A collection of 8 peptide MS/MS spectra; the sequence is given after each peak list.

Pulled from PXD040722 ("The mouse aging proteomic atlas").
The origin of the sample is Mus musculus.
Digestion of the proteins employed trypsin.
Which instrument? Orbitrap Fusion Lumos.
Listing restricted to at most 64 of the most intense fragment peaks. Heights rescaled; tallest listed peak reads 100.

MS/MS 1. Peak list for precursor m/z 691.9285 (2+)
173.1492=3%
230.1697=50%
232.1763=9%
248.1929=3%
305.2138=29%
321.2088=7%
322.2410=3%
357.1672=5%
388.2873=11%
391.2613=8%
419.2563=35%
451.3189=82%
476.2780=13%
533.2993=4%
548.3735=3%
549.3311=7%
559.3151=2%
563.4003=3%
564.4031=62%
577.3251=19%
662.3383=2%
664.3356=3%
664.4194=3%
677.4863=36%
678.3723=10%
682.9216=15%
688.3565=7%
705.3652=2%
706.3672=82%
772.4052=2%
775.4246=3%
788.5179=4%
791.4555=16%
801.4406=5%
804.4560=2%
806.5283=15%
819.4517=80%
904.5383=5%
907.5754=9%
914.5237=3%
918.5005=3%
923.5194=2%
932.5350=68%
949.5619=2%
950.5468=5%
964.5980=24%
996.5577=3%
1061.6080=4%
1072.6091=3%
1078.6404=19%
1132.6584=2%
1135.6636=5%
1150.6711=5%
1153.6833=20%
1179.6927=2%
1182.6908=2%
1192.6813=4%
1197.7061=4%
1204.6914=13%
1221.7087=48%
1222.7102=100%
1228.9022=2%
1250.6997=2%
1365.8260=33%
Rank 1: [TMTpro]-NGTEILK[TMTpro] - confident, 99%
Cleavages seen: 6 of 6 | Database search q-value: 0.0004 | From protein: Titin (Ttn, A2ASS6) | Protein positions: 14109-14115 | Residues whose order the peaks leave open: none
Annotated peaks:
- b4, 706.3672
- y1, 451.3189
- b5, 819.4517
- b6, 932.5350
- y2, 564.4031
- y3, 677.4863
- b1, 419.2563
- intact tag, 305.2138
- y6, 964.5980
- b3, 577.3251
- a5, 791.4555
- precursor-H2O++, 682.9216
- y4, 806.5283
- b2, 476.2780
- a4, 678.3723
- y5, 907.5754
- a1, 391.2613
- b4-H2O, 688.3565
- a3, 549.3311
- a6, 904.5383
- b5-H2O, 801.4406
- y4-H2O, 788.5179
- b6-H2O, 914.5237
- b3-H2O, 559.3151

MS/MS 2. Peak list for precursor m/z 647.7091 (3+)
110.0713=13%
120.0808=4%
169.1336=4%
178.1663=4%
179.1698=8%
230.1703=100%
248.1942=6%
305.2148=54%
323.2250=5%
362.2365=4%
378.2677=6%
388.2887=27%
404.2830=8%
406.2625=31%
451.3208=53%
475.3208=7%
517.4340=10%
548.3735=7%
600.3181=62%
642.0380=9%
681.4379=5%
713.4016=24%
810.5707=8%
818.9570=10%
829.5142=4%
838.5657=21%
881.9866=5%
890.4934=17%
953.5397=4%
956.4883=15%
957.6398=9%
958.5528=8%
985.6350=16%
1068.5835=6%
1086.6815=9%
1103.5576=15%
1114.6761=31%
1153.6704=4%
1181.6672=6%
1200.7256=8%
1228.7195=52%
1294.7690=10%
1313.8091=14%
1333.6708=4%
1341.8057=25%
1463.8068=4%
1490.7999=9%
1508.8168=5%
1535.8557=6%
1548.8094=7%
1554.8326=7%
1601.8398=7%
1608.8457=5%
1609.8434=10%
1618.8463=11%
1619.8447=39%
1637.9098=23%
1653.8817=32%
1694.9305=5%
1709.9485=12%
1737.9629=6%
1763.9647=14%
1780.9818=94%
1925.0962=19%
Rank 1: [+304.2071]-TK[+304.2071]FENLC[+45.9877]K[+304.2071] - probable, 90%
From protein: Heat shock protein HSP 90-alpha (Hsp90aa1, P07901) | Protein positions: 567-574
Annotated peaks:
- y2, 600.3181
- intact tag, 305.2148
- y1, 451.3208
- b5, 1228.7195
- b1, 406.2625
- b4, 1114.6761
- b6, 1341.8057
- y3, 713.4016
- b2, 838.5657
- b3, 985.6350
- y5, 956.4883
- y6, 1103.5576
- a6, 1313.8091
- precursor-NH3+++, 642.0380
- a4, 1086.6815
- a3, 957.6398
- b7, 1490.7999
- a5, 1200.7256
- a2, 810.5707
- y7, 1535.8557
- a1, 378.2677
- imm F, 120.0808

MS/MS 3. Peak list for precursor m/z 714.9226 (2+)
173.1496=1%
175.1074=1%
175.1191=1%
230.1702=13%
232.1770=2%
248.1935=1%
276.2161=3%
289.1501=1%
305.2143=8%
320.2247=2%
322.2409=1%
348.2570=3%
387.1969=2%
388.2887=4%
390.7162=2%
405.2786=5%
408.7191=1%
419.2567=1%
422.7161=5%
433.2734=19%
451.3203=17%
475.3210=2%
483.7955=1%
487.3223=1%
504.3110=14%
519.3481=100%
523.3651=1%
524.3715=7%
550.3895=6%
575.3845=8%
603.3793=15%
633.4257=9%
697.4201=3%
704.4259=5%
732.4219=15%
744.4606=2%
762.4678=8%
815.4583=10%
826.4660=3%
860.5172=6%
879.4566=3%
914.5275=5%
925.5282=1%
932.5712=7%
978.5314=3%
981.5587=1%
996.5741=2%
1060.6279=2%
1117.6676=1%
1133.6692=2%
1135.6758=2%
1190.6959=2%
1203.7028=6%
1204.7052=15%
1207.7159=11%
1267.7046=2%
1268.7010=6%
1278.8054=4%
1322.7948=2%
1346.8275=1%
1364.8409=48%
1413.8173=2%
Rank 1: [TMTpro]-QAVEM[Oxidation]VK[TMTpro] - confident, 99%
Cleavages seen: 6 of 6 | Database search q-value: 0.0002 | From protein: Heat shock 70 kDa protein 13 (Hspa13, Q8BM72) | Protein positions: 290-296 | Residues whose order the peaks leave open: none
Annotated peaks:
- b1, 433.2734
- y1, 451.3203
- b3, 603.3793
- b4, 732.4219
- b2, 504.3110
- b5-CH4SO, 815.4583
- y3-CH4SO, 633.4257
- intact tag, 305.2143
- y4-CH4SO, 762.4678
- a3, 575.3845
- y6-CH4SO, 932.5712
- y2, 550.3895
- a1, 405.2786
- b6-CH4SO, 914.5275
- a4, 704.4259
- b5, 879.4566
- y4, 826.4660
- b6, 978.5314
- y3, 697.4201
- y6, 996.5741
- y5, 925.5282

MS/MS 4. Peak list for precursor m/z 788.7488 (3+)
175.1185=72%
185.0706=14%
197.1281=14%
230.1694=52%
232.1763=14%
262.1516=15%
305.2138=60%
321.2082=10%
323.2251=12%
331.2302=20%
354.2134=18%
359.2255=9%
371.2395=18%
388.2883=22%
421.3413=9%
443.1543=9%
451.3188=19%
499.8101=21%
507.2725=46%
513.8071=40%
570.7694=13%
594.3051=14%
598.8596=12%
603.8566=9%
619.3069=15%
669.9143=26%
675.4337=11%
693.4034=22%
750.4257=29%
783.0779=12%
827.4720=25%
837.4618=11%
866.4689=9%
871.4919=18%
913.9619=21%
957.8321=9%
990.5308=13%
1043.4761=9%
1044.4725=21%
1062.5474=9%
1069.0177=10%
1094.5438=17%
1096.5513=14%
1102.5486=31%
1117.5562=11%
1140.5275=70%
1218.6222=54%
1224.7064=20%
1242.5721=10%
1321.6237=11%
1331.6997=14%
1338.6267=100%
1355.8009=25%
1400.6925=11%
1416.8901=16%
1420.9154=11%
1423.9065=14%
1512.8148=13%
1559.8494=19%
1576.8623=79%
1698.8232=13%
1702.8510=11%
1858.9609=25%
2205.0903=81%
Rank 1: [+304.2071]-SDSK[+304.2071]PTPGC[+45.9877]SGPGPAPVR - probable, 90%
From protein: tRNA-splicing endonuclease subunit SEN15 (Tsen15, G3X8S8) | Protein positions: 5-22
Annotated peaks:
- y14, 1338.6267
- y1, 175.1185
- y12, 1140.5275
- intact tag, 305.2138
- b2, 507.2725
- b4++, 513.8071
- y8, 750.4257
- y7, 693.4034
- b6, 1224.7064
- y3-NH3, 354.2134
- y3, 371.2395
- b3, 594.3051
- y12++, 570.7694
- precursor-NH3+++, 783.0779
- y9, 837.4618
- b6-H2O++, 603.8566
- y11, 1043.4761

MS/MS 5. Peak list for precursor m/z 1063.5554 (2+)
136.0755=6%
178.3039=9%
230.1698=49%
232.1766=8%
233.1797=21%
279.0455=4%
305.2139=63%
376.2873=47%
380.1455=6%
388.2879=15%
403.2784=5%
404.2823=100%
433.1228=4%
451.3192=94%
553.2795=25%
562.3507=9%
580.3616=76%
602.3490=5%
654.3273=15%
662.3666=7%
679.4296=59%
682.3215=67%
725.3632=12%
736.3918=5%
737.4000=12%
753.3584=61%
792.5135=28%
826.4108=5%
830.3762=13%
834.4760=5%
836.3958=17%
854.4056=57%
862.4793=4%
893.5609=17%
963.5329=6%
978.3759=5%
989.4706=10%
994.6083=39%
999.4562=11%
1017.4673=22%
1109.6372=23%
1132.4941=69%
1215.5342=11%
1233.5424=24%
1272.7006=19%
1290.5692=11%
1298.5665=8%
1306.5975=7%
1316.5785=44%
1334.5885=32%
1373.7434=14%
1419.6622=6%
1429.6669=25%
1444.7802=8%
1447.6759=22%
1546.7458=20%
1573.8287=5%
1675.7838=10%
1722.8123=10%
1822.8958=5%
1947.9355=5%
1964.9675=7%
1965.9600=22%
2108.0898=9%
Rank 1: [+304.2071]-VC[+45.9877]EATYDTTLVEK[+304.2071] - probable, 90%
From protein: Protein tyrosine phosphatase type IVA 1 (Ptp4a1, Q63739) | Protein positions: 48-60
Annotated peaks:
- b1, 404.2823
- y1, 451.3192
- y2, 580.3616
- b7, 1132.4941
- b3, 682.3215
- intact tag, 305.2139
- b4, 753.3584
- y3, 679.4296
- b5, 854.4056
- a1, 376.2873
- b9-H2O, 1316.5785
- y6, 994.6083
- b9, 1334.5885
- y4, 792.5135
- b10-H2O, 1429.6669
- b2, 553.2795
- b8, 1233.5424
- y7, 1109.6372
- b6, 1017.4673
- b10, 1447.6759
- b11, 1546.7458
- y8, 1272.7006
- b5-H2O, 836.3958
- y5, 893.5609
- a3, 654.3273
- y9, 1373.7434
- a4, 725.3632
- b8-H2O, 1215.5342
- b6-H2O, 999.4562
- y12, 1722.8123
- b12, 1675.7838
- a6, 989.4706
- y2-H2O, 562.3507
- y10, 1444.7802
- a9, 1306.5975
- imm Y, 136.0755
- int TYD, 380.1455
- a5, 826.4108
- y11, 1573.8287
- int C[+45.9877]E, 279.0455

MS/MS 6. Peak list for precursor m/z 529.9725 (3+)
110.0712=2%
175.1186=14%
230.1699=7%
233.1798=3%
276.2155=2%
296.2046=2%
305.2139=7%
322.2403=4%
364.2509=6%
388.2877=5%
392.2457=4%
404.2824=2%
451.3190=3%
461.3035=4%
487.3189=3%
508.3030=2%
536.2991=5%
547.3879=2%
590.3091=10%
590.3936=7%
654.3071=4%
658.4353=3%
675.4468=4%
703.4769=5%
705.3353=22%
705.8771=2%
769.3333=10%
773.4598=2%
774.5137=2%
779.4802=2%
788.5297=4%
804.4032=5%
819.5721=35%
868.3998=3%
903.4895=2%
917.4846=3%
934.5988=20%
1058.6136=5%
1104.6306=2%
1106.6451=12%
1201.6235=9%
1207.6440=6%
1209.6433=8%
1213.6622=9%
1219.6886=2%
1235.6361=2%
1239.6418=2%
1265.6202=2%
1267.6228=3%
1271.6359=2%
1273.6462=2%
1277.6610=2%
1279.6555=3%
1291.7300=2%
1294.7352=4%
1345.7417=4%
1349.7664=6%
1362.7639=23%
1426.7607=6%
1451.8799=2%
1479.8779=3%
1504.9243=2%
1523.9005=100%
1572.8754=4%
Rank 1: [TMTpro]-SM[Oxidation]DDVIK[TMTpro]R - confident, 99%
Cleavages seen: 5 of 7 | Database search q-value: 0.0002 | From protein: Aldehyde dehydrogenase, cytosolic 1 (Aldh1a7, O35945) | Protein positions: 413-420 | Residues whose order the peaks leave open: M2-D3, I6-K7
Annotated peaks:
- y4, 819.5721
- b4-CH4SO, 705.3353
- y5, 934.5988
- y1, 175.1186
- b3-CH4SO, 590.3091
- b4, 769.3333
- y2-NH3, 590.3936
- intact tag, 305.2139
- a1, 364.2509
- y3-NH3, 703.4769
- b5-CH4SO, 804.4032
- b1, 392.2457
- b3, 654.3071
- b5, 868.3998
- b6-CH4SO, 917.4846

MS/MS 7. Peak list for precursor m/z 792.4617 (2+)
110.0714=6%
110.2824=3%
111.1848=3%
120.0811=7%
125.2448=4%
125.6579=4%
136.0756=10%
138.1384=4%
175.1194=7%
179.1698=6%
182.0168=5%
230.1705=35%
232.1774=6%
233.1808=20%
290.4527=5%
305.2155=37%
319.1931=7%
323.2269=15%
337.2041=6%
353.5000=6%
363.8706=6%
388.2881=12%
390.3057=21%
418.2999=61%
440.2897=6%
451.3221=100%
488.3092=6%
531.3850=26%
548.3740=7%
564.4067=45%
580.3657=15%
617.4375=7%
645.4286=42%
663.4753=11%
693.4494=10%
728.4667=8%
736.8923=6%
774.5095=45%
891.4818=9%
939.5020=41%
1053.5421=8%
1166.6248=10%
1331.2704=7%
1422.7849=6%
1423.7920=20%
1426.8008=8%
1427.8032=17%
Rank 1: [+304.2071]-LLNPC[+45.9877]LEK[+304.2071] - probable, 90%
From protein: Transformation/transcription domain-associated protein (Trrap, Q80YV3) | Protein positions: 2257-2264
Annotated peaks:
- y1, 451.3221
- b1, 418.2999
- b3, 645.4286
- y5, 939.5020
- intact tag, 305.2155
- b2, 531.3850
- a1, 390.3057
- y2, 580.3657
- y7, 1166.6248
- y3, 693.4494
- b5, 891.4818
- y6, 1053.5421
- a3, 617.4375

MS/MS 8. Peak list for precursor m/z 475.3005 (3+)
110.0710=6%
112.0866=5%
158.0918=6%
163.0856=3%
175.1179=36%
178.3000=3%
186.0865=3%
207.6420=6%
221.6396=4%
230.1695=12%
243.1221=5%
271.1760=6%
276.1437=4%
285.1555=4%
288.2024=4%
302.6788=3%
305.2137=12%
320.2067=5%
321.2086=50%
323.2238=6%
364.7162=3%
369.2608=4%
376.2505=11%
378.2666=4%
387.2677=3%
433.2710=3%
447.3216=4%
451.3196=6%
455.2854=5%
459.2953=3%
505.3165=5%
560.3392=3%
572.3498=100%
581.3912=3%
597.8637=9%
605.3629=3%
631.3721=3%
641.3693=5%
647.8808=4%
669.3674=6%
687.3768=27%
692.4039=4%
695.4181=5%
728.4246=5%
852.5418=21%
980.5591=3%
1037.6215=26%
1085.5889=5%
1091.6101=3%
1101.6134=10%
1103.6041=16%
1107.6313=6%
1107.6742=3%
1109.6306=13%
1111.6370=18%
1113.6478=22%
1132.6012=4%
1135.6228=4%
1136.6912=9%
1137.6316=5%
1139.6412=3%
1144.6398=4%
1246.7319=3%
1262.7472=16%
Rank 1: [TMTpro]-K[TMTpro]DGQVLR - confident, 99%
Cleavages seen: 6 of 6 | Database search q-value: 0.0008 | From protein: Titin (Ttn, A2ASS6) | Protein positions: 27219-27225 | Residues whose order the peaks leave open: none
Annotated peaks:
- y5, 572.3498
- y1, 175.1179
- y6, 687.3768
- b4, 1037.6215
- b2, 852.5418
- intact tag, 305.2137
- b5, 1136.6912
- y1-NH3, 158.0918
- y6-H2O, 669.3674
- y2-NH3, 271.1760
- imm R-NH3, 112.0866
- b3++, 455.2854
- y2, 288.2024
- int GQV, 285.1555
- b1++, 369.2608
- int GQ, 186.0865
- b5-NH3++, 560.3392
- y3, 387.2677